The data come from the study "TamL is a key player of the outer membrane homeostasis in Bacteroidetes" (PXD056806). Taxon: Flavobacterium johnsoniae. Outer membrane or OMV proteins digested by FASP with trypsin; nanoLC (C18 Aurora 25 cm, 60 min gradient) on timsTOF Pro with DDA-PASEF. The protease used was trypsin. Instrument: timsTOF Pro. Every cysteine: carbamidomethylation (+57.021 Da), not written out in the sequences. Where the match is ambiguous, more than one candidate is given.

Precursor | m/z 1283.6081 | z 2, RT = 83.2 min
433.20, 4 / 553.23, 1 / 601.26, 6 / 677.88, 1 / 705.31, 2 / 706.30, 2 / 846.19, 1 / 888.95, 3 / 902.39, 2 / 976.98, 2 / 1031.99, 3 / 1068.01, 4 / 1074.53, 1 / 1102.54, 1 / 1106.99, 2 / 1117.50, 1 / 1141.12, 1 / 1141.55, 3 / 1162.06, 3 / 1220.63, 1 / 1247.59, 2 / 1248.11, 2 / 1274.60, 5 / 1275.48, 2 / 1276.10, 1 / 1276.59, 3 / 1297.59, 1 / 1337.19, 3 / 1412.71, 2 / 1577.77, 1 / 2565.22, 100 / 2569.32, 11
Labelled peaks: y10 1220.63 | y13 1577.77 | y17^2 1031.99 | b4 433.20 | b7 706.30 | b10 1102.54 | b6-18 601.26 | a10 1074.53 | precursor-18^2 1274.60
Sequences that fit:
#1 DGIFAN[+0.9840]SPWIDENFNTIQAWAR: 0.80
#2 other: 0.20
Precursor neutral mass: 2565.202 Da